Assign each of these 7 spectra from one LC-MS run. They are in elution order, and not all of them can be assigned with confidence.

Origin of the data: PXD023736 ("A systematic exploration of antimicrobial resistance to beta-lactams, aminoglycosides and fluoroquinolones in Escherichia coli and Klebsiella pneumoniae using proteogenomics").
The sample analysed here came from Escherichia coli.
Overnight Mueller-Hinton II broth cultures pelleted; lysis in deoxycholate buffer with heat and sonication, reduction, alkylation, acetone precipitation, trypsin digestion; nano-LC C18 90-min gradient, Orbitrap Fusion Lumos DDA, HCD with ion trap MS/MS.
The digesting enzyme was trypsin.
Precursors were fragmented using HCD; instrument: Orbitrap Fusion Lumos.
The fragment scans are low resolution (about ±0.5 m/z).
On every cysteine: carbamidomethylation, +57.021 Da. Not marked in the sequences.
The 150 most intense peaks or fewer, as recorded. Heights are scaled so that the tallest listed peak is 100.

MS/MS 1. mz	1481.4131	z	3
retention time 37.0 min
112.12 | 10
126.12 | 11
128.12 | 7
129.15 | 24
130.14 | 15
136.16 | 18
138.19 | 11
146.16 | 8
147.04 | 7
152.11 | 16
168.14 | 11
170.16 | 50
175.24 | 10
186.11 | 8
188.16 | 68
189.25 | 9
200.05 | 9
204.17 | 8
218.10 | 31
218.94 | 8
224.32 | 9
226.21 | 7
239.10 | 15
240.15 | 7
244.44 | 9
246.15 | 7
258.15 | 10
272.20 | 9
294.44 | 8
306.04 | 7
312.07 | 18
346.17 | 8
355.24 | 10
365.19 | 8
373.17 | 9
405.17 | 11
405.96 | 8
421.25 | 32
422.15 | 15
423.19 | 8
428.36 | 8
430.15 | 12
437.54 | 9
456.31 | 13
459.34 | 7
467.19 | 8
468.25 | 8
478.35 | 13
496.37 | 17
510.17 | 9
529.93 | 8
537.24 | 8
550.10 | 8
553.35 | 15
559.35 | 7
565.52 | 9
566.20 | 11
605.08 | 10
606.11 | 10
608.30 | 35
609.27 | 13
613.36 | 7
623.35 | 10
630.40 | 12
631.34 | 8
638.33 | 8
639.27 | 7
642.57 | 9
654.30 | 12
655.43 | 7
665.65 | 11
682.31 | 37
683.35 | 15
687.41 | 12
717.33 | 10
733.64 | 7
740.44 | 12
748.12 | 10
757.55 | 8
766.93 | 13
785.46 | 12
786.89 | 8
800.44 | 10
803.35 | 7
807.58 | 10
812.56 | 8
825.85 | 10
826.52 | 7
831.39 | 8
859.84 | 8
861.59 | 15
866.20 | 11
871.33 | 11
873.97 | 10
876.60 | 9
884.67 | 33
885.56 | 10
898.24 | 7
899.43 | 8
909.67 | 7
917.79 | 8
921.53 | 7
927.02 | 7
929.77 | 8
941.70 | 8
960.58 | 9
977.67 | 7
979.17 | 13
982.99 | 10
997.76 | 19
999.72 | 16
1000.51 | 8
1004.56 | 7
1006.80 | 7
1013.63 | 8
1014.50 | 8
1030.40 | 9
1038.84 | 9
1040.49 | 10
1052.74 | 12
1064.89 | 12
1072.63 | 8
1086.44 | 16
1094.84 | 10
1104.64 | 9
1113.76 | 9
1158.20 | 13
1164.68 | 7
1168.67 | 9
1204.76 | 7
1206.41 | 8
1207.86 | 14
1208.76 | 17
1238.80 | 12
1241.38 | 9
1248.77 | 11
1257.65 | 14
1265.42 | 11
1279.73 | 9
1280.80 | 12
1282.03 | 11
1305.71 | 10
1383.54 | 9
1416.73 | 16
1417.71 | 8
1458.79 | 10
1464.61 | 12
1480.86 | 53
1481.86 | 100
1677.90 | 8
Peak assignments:
* 884.67 = y7
* 1013.63 = y8 +E
* 1113.76 = y19++
* 1238.80 = y21++ +HI
* 258.15 = b2 +WA
* 496.37 = b4 +TH
* 553.35 = b5 +G
* 682.31 = b6 +E
* 605.08 = b11++
* 1279.73 = b12 +A
* 1416.73 = b13 +H
* 757.55 = b14++ +P
* 1158.20 = b21++
* 1207.86 = b22++ +V
* 1383.54 = b25++ +VHN(deam)
* 129.15 = y1-H2O
* 478.35 = b4-H2O
* 683.35 = b6 isotope
* 885.56 = y7 isotope
* 1417.71 = b13 isotope
Proposed peptide: WATHGEPSEVNAHPHVSEHIVVVHN(deam)GIIENHEPLREELK via the M+1 peak (25%); alternatively WATHGEPSEVNAHPHVSEHIVVVHNGIIEN(deam)HEPLREELK via the M+1 peak (20%)

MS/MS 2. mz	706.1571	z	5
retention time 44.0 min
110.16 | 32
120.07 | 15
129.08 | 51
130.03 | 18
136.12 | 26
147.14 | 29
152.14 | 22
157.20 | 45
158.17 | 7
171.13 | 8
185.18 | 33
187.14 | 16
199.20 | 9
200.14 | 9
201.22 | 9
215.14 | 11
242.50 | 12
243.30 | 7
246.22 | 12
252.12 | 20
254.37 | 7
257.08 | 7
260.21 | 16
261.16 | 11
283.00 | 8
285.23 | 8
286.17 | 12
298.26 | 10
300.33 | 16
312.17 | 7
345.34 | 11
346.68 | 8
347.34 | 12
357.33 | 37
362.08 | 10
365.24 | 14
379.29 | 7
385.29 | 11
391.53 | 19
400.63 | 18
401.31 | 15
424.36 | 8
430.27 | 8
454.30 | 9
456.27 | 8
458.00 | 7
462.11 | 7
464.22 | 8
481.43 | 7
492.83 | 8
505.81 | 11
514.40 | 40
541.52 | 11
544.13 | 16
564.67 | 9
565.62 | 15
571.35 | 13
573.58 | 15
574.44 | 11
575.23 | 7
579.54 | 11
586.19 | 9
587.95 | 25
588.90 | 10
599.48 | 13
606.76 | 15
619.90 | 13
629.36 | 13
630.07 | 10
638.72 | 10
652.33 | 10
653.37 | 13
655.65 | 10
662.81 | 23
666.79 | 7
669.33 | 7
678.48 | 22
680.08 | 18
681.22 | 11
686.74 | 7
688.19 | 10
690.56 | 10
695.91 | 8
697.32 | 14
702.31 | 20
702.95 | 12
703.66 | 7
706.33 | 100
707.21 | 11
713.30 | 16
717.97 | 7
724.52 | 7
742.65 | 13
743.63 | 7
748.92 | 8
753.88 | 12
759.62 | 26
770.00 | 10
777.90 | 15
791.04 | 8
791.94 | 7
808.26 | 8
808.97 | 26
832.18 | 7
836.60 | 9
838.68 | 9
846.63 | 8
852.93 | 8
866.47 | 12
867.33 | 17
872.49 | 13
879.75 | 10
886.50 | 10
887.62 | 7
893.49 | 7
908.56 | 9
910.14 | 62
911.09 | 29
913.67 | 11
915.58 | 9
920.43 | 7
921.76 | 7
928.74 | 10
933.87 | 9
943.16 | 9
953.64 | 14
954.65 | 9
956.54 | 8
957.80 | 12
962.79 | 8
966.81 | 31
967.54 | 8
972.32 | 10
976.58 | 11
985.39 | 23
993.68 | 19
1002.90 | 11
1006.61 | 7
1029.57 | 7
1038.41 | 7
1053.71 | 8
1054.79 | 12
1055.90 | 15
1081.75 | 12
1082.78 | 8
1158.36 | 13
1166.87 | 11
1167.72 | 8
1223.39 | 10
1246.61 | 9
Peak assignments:
* 147.14 = y1 +K
* 246.22 = y2 +V
* 345.34 = y3 +V
* 652.33 = y6 +SYG
* 953.64 = y9 +DSV
* 1081.75 = y10 +K
* 956.54 = y19++
* 985.39 = y20++ +G
* 1053.71 = y21++ +H
* 252.12 = b2 +HN
* 365.24 = b3 +L
* 462.11 = b4 +P
* 300.33 = b5++ +H
* 713.30 = b6 +N
* 357.33 = b6++
* 514.40 = b9++ +SLN
* 587.95 = b10++ +F
* 836.60 = b15++
* 908.56 = b17++ +SG
* 1223.39 = b23++
* 129.08 = y1-H2O
* 993.68 = b19-H2O++
* 702.31 = p-H2O^5
* 110.16 = H immonium
* 120.07 = F immonium
* 136.12 = Y immonium
* 954.65 = y9 isotope
* 1082.78 = y10 isotope
Proposed peptide: HNLPHNSLNFVFHGGSGSTAQEIKDSVSYGVVK via the M+1 peak (80%); alternatively HNLPHNSLNFVFHGGSGSTAQ(deam)EIKDSVSYGVVK (5%)
The extra dalton could be deamidation or an isotope peak.

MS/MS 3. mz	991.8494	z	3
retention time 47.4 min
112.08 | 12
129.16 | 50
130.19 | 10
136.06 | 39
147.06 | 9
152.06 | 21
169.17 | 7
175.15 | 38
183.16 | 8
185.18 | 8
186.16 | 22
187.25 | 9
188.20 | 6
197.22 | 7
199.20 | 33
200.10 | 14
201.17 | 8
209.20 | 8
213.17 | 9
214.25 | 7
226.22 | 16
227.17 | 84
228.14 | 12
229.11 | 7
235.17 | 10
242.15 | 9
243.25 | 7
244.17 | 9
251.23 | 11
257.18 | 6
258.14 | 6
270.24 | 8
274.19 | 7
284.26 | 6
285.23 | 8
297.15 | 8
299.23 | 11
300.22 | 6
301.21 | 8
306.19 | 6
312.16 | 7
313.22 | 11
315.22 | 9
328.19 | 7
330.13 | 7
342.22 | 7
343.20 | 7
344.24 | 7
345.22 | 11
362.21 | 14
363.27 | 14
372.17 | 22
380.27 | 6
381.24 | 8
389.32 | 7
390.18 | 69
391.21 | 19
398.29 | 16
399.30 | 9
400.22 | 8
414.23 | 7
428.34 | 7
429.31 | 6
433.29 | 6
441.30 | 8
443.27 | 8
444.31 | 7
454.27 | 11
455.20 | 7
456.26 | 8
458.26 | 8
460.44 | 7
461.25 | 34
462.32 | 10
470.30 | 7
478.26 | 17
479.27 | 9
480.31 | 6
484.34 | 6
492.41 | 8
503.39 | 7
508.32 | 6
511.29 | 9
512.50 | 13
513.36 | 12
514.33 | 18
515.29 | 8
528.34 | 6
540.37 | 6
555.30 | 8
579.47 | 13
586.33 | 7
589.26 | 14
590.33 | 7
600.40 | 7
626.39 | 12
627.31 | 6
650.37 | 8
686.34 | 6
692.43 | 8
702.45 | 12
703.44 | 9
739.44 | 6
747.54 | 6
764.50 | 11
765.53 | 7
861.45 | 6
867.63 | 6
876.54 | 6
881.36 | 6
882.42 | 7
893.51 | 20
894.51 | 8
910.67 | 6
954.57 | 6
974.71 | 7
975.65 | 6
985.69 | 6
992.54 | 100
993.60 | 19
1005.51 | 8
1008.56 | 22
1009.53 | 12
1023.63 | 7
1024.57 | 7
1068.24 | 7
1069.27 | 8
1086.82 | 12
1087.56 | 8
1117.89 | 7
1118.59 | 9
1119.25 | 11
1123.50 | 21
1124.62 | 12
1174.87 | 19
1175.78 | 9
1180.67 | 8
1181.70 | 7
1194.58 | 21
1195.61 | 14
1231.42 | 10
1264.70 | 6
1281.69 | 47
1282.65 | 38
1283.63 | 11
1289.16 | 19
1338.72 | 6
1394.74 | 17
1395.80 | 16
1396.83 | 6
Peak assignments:
* 175.15 = y1 +R
* 478.26 = y3 +FR
* 1023.63 = y8
* 861.45 = y15++
* 1068.24 = y20++
* 299.23 = b3 +LGK
* 398.29 = b4 +V
* 257.18 = b5++ +D
* 626.39 = b6 +I
* 739.44 = b7 +L
* 1194.58 = b12
* 461.25 = y3-NH3
* 380.27 = b4-H2O
* 381.24 = b4-NH3
* 985.69 = p-H2O+++
* 462.32 = y3-NH3 isotope
* 627.31 = b6 isotope
* 1195.61 = b12 isotope
Proposed peptide: LGKVDILVNNAGGGGPKPFDMPMADFRR via the M+1 peak (55%)

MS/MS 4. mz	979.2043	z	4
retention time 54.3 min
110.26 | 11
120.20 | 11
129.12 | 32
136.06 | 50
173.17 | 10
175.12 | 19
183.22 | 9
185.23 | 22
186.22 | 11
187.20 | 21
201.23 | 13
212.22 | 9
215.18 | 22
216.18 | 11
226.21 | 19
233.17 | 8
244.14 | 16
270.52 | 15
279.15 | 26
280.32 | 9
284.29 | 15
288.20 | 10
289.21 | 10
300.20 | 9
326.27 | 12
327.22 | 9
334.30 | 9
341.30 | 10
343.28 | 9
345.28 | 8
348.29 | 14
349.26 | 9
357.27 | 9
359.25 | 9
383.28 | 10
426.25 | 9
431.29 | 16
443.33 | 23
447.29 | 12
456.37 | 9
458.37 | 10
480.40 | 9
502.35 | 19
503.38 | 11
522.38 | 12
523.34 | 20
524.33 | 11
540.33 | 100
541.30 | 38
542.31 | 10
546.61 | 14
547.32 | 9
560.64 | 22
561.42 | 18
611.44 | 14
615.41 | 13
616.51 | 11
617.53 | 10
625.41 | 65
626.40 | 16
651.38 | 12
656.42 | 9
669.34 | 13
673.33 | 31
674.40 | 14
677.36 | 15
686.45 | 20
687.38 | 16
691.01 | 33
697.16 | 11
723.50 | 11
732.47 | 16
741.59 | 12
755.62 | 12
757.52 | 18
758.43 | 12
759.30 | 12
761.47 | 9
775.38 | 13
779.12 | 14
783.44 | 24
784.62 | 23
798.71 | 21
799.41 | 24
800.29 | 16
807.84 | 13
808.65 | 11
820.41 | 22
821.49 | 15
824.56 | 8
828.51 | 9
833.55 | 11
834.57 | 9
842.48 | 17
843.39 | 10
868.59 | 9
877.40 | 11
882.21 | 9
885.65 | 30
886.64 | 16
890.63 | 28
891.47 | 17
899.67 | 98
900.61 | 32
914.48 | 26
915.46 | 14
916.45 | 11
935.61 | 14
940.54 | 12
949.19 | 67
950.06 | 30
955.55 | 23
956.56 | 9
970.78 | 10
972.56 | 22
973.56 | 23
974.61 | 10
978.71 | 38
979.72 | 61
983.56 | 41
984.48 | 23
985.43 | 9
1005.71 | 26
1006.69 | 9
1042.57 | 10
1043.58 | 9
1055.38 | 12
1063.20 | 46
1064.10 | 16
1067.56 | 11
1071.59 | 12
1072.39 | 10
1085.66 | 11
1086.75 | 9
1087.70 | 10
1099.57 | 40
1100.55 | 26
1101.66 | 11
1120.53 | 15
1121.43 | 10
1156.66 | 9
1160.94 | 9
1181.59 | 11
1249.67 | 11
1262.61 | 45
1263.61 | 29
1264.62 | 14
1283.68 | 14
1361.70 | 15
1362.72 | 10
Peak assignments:
* 175.12 = y1 +R
* 289.21 = y2 +N
* 443.33 = y4 +PG
* 540.33 = y5 +P
* 669.34 = y6 +E
* 783.44 = y7 +N
* 914.48 = y8 +M
* 1042.57 = y9 +Q
* 1099.57 = y10 +G
* 1262.61 = y11 +Y
* 1361.70 = y12 +V
* 673.33 = b6
* 820.41 = b7 +F
* 983.56 = b8 +Y
* 1120.53 = b9 +H
* 1249.67 = b10 +E
* 625.41 = b10++
* 691.01 = b11++ +M
* 899.67 = b15++
* 949.19 = b16++ +V
* 1005.71 = b17++ +I
* 1063.20 = b18++ +D
* 523.34 = y5-NH3
* 651.38 = y6-H2O
* 359.25 = a3
* 426.25 = b4-H2O or y4-NH3
* 120.20 = F immonium
* 136.06 = Y immonium
* 541.30 = y5 isotope
* 674.40 = b6 isotope
* 915.46 = y8 isotope
* 984.48 = b8 isotope
* 1100.55 = y10 isotope
* 1121.43 = b9 isotope
* 1263.61 = y11 isotope
* 1362.72 = y12 isotope
Proposed peptide: TREGNDFYHEMTDSNVIDKVSLVYGQMNEPPGNR via the M+1 peak (75%); alternatively TREGNDFYHEMTDSN(deam)VIDKVSLVYGQMNEPPGNR (10%)

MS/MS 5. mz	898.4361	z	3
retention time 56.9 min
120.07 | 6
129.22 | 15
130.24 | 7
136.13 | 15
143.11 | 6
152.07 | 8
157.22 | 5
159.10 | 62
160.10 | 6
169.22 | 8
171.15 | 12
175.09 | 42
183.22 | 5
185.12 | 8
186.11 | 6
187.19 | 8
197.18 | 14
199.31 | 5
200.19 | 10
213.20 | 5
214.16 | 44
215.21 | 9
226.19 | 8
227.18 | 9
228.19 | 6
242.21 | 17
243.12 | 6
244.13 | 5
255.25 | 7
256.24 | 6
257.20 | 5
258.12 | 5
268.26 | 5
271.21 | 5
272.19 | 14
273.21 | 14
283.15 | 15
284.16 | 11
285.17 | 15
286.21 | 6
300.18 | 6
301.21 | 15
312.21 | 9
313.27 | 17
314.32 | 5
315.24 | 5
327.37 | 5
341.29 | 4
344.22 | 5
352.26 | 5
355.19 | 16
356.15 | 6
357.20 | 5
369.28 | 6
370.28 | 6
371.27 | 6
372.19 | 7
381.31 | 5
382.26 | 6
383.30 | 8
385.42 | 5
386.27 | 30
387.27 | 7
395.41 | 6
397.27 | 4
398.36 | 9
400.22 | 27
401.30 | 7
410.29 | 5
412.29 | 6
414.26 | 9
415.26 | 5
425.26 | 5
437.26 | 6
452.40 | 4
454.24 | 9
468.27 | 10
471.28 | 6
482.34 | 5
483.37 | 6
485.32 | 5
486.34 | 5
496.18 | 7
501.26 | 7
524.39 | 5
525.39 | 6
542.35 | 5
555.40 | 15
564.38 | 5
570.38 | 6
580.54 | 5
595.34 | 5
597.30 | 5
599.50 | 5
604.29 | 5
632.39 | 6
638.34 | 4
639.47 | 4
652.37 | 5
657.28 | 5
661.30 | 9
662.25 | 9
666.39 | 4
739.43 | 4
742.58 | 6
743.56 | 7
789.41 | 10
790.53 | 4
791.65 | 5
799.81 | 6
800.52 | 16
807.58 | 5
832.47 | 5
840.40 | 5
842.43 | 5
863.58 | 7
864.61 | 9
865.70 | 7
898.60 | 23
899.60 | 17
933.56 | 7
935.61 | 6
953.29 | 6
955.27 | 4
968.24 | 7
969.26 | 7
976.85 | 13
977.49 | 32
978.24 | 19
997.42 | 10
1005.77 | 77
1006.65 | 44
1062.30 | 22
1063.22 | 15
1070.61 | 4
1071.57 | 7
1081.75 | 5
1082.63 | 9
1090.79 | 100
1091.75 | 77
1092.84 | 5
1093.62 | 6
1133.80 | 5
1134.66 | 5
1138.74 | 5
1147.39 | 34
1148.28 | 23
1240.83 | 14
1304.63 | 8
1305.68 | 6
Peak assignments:
* 175.09 = y1 +R
* 437.26 = y3 +FD
* 597.30 = y4 +C
* 739.43 = y6 +AA
* 840.40 = y7 +T
* 555.40 = y9++ +RL
* 661.30 = y11++ +PD
* 864.61 = y14++ +ENY
* 976.85 = y16++ +PQ
* 1005.77 = y17++ +G
* 1062.30 = y18++ +L
* 1090.79 = y19++ +G
* 1147.39 = y20++ +L
* 214.16 = b2 +VN
* 400.22 = b3 +W
* 570.38 = b5 +LG
* 272.19 = y2-H2O
* 1304.63 = y11-NH3
* 197.18 = b2-NH3
* 372.19 = a3
* 120.07 = F immonium
* 136.13 = Y immonium
* 159.10 = W immonium
* 401.30 = b3 isotope
* 1305.68 = y11-NH3 isotope
Proposed peptide: VNWLGLGPQENYPDRLTAACFDR via the M+1 peak (45%); alternatively VNWLGLGPQEN(deam)YPDRLTAACFDR (30%); alternatively VNWLGLGPQ(deam)ENYPDRLTAACFDR (10%)

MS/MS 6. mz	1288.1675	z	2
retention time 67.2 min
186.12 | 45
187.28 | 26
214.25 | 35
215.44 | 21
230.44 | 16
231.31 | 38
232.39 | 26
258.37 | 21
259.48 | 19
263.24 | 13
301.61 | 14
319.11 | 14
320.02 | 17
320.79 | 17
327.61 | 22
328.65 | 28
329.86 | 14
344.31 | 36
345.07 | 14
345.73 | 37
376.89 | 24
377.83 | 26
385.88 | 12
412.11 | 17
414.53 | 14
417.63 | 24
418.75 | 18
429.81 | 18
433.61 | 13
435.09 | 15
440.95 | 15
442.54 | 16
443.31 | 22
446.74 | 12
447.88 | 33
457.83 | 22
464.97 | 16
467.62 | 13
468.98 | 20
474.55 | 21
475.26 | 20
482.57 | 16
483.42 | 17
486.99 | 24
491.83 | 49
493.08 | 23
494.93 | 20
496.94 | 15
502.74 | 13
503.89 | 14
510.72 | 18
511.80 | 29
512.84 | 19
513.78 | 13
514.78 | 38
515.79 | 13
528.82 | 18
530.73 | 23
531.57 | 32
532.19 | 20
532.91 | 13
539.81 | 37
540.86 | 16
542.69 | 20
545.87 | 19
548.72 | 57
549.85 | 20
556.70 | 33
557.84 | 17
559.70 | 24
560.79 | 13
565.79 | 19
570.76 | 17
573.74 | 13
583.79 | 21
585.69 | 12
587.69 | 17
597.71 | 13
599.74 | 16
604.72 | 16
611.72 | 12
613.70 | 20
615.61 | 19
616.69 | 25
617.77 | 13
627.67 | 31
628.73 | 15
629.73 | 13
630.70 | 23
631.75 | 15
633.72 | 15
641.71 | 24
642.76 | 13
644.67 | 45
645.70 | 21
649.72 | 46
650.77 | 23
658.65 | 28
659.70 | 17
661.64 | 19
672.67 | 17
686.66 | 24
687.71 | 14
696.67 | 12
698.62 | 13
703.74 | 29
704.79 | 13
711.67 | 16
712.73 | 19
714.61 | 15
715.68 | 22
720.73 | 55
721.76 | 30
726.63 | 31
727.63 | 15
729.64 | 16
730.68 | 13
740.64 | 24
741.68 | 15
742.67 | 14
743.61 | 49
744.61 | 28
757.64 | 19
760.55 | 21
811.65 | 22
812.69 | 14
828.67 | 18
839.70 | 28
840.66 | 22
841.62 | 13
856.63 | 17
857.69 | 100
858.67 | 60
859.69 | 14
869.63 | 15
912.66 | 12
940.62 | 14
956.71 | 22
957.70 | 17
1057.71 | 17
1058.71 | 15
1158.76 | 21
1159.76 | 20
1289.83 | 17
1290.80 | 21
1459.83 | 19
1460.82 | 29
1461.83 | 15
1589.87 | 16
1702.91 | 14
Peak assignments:
* 548.72 = y5
* 649.72 = y6 +T
* 720.73 = y7 +A
* 857.69 = y8 +H
* 956.71 = y9 +V
* 1057.71 = y10 +T
* 1158.76 = y11 +T
* 327.61 = b3 +VIN
* 442.54 = b4 +D
* 556.70 = b5 +N
* 703.74 = b6 +F
* 760.55 = b7 +G
* 686.66 = b6-NH3
* 743.61 = b7-NH3
* 856.63 = b8-NH3
* 414.53 = a4
* 549.85 = y5 isotope
* 650.77 = y6 isotope
* 687.71 = b6-NH3 isotope
* 704.79 = b6 isotope
* 721.76 = y7 isotope
* 744.61 = b7-NH3 isotope
* 858.67 = y8 isotope
* 957.70 = y9 isotope
* 1159.76 = y11 isotope
Proposed peptide: VINDNFGIIEGLMTTVHATTATQK via the M+1 peak (85%)
Intensity explained: 24%

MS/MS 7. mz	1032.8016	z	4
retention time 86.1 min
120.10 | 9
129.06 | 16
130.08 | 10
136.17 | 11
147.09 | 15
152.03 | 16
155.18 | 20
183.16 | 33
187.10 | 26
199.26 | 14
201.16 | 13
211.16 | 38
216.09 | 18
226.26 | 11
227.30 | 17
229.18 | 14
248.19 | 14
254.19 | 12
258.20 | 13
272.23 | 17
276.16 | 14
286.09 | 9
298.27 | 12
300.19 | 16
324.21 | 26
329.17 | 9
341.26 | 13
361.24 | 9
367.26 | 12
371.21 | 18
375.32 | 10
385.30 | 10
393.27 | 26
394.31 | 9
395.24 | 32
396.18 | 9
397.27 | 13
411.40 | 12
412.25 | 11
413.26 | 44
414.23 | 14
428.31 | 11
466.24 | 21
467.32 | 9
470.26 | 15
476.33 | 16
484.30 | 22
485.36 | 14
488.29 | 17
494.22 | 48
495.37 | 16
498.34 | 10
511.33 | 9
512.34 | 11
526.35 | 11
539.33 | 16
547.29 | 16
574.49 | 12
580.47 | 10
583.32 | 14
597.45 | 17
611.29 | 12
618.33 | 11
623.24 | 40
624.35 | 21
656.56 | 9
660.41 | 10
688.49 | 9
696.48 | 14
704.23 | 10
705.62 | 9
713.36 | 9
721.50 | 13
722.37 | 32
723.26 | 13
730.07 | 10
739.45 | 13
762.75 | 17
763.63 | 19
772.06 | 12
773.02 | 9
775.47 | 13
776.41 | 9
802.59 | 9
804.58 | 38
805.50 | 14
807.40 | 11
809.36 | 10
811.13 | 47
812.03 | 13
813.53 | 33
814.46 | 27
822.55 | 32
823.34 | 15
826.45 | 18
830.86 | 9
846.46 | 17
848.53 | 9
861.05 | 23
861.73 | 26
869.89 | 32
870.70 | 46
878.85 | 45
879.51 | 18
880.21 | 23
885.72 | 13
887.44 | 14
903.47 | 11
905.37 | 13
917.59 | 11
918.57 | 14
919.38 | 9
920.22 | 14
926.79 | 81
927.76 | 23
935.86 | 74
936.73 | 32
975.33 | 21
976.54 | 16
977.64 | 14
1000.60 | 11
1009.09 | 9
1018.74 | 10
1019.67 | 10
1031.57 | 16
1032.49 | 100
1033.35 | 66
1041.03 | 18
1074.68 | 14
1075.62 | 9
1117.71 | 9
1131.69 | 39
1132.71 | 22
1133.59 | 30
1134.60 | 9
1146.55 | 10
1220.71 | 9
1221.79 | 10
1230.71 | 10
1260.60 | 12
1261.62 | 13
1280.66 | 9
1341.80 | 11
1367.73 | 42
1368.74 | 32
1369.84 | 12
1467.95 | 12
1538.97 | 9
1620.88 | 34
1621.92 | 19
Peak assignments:
* 147.09 = y1 +K
* 248.19 = y2 +T
* 361.24 = y3 +L
* 476.33 = y4 +D
* 547.29 = y5 +A
* 775.47 = y7 +EV
* 903.47 = y8 +Q
* 1133.59 = y10 +TE
* 1280.66 = y11 +F
* 1367.73 = y12 +S
* 1620.88 = y15 +PGV
* 811.13 = y15++
* 413.26 = b4
* 512.34 = b5 +V
* 879.51 = b18++
* 1041.03 = b21++ +LPL
* 395.24 = b4-H2O
* 722.37 = b7-H2O
* 120.10 = F immonium
* 414.23 = b4 isotope
* 723.26 = b7-H2O isotope
* 1134.60 = y10 isotope
* 1368.74 = y12 isotope
* 1621.92 = y15 isotope
Proposed peptide: Q(deam)PGEVEVPVIGGHSGVTILPLLSQVPGVSFTEQEVADLTK (75%); alternatively QPGEVEVPVIGGHSGVTILPLLSQVPGVSFTEQEVADLTK via the M+1 peak (10%)
The extra dalton could be deamidation or an isotope peak.